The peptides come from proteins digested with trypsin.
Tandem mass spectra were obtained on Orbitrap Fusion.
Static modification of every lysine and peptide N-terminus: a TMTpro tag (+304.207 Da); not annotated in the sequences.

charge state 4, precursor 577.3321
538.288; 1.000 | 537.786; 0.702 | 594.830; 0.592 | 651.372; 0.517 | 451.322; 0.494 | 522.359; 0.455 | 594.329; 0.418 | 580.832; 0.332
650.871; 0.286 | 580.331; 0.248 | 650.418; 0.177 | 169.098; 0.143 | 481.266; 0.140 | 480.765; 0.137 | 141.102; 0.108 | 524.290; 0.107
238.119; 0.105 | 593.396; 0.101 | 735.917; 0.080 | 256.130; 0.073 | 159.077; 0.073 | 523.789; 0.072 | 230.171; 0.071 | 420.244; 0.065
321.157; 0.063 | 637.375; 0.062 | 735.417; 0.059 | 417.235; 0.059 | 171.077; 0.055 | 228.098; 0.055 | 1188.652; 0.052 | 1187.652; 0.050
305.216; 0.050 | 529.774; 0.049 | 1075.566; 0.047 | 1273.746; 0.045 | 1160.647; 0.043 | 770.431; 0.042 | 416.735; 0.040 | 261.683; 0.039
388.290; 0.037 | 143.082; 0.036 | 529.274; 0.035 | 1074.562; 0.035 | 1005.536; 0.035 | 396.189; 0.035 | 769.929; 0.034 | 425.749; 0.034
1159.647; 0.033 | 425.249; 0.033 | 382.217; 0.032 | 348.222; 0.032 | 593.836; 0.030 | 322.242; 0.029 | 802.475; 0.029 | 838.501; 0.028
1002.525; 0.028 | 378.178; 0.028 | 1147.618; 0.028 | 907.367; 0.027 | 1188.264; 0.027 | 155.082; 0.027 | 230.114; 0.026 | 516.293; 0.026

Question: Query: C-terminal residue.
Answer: Lysine [K].

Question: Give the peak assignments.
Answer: internal-TGA at 230.11 | internal-PAS-H2O at 238.12 | internal-PAS at 256.13 | y2++ at 261.68 | intact tag at 305.22 | b6++ at 416.74 | b1 at 420.24 | y1 at 451.32 | b7++ at 480.77 | b7++ M+1 at 481.27 | y2 at 522.36 | b8-NH3++ at 529.27 | b8++ at 537.79 | y3 at 593.40 | b9++ at 594.33 | b9++ M+1 at 594.83 | y4 at 650.42 | b10++ at 650.87 | y6 at 838.50 | b8 at 1074.56 | b8 M+1 at 1075.57 | a9 at 1159.65 | a9 M+1 at 1160.65 | b9 at 1187.65 | b9 M+1 at 1188.65

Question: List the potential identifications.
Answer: DGRGAAQNIIPASTGAAK (prob. 99%)